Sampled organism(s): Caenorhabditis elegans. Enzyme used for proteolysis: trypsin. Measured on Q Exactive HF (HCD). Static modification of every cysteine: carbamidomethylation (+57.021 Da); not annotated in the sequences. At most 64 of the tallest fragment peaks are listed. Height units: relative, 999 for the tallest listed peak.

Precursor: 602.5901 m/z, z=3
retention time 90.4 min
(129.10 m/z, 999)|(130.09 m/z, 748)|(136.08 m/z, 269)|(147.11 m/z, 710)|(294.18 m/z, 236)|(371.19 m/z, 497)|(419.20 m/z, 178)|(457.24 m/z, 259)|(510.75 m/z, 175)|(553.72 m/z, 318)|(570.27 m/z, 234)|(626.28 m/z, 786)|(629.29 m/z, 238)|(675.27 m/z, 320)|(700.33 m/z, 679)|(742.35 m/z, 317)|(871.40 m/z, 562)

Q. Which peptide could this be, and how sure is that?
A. RMT[Phospho]IEEEHAGDYFK
Est. probability: 99%

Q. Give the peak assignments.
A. y1 +K 147.11; y2 +F 294.18; y3 +Y 457.24; y5 +GD 629.29; y6 +A 700.33; y7 2+ +H 419.20; b8 2+ 553.72; b11 2+ +AGD 675.27; y1-H2O 129.10; y1-NH3 130.09; b3-H3PO4 371.19; b6-H3PO4 742.35; b7-H3PO4 871.40; b11-H3PO4 2+ 626.28; Imm-Y 136.08

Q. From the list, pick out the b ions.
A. b8 and b11.

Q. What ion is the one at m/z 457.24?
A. You are looking at y3 at m/z 457.24, which corresponds to the last 3 residues (YFK), charge 1+.

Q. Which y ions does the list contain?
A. y1, y2, y3, y5, y6 and y7.